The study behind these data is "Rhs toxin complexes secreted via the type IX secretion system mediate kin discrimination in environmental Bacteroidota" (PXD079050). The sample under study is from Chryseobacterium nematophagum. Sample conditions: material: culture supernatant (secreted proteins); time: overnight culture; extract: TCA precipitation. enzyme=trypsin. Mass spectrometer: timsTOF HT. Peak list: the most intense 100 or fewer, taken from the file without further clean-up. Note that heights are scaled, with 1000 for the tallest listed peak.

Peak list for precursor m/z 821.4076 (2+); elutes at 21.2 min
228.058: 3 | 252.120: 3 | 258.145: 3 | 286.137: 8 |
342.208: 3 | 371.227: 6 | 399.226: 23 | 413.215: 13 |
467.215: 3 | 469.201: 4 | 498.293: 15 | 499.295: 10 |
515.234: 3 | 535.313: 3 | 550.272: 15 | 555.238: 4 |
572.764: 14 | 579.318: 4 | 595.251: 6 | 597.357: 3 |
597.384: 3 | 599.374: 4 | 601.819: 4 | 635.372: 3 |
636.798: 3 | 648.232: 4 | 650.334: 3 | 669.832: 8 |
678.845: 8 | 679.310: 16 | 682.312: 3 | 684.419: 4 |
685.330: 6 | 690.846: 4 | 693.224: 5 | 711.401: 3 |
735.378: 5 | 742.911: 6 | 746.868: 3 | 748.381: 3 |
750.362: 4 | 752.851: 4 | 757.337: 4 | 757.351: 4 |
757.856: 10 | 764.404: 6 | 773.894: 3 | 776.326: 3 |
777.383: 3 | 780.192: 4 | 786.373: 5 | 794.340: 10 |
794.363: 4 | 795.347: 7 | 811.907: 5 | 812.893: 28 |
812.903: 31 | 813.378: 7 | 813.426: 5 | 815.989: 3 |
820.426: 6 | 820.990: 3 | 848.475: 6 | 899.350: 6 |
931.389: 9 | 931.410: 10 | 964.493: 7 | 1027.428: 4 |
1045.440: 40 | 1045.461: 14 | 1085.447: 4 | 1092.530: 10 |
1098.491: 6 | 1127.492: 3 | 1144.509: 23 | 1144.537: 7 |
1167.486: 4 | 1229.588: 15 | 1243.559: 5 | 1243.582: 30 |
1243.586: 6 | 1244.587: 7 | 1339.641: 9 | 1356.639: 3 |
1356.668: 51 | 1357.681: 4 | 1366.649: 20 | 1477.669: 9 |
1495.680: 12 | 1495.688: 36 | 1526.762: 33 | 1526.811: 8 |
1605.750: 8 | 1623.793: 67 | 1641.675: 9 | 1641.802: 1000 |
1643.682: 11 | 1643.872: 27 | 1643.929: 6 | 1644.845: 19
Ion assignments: y3+ +HEK = 413.215; y4+ +H = 550.272; y5+ +E = 679.310; y6+ +D = 794.340; y7+ +H = 931.410; y8+ +N = 1045.440; y9+ +V = 1144.509; y9++ = 572.764; y10+ +V = 1243.582; y11+ +L = 1356.668; y11++ = 678.845; y12++ +I = 735.378; y13+ +G = 1526.762; b3+ +DGI = 286.137; b4+ +L = 399.226; b5+ +V = 498.293; b6+ +V = 597.357; b7+ +N = 711.401; b8+ +H = 848.475; b10+ +DE = 1092.530; b11+ +H = 1229.588; b12+ +H = 1366.649; b13+ +E = 1495.688; y6-H2O+ = 776.326; y8-H2O+ = 1027.428; y9-NH3+ = 1127.492; y11-NH3+ = 1339.641; y11-H2O++ = 669.832; b13-H2O+ = 1477.669; a3+ = 258.145; a4+ = 371.227; precursor-NH3++ = 812.893; precursor+ = 1641.802; b5+ isotope = 499.295; y6+ isotope = 795.347; y10+ isotope = 1244.587; y11+ isotope = 1357.681
Peptide matches:
#1 DGILVVNHDEHHEK	99%
Modifications: none; Formula: C70H108N22O24; Calculated monoisotopic mass: 1640.7907 Da; Matched intensity: 77%